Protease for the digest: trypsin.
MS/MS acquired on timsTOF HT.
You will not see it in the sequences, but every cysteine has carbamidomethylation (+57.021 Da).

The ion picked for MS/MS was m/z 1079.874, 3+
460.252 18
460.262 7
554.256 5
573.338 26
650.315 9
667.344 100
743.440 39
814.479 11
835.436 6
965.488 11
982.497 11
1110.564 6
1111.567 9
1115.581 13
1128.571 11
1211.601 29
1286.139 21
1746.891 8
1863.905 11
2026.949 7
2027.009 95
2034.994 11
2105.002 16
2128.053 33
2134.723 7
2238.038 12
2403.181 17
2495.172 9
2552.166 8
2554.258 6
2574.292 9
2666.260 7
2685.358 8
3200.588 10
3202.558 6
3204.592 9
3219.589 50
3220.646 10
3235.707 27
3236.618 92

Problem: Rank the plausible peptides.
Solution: LNDPNLPAFQTPPSQGWSTADWAGIIGDIR, almost certain

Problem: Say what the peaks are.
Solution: y4 at 460.252; b5 at 554.256; y5 at 573.338; b6-NH3 at 650.315; b6 at 667.344; y7 at 743.440; y8 at 814.479; b8 at 835.436; y18++ at 965.488; b9 at 982.497; b10 at 1110.564; y10 at 1115.581; y21++ at 1128.571; b11 at 1211.601; y24++ at 1286.139; b17 at 1863.905; y19 at 2027.009; b19-NH3 at 2034.994; b20-H2O at 2105.002; y20 at 2128.053; b21 at 2238.038; y22 at 2403.181; b23 at 2495.172; b24 at 2552.166; y24-NH3 at 2554.258

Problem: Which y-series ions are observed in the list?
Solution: y4, y5, y7, y8, y10, y18, y19, y20, y21, y22 and y24.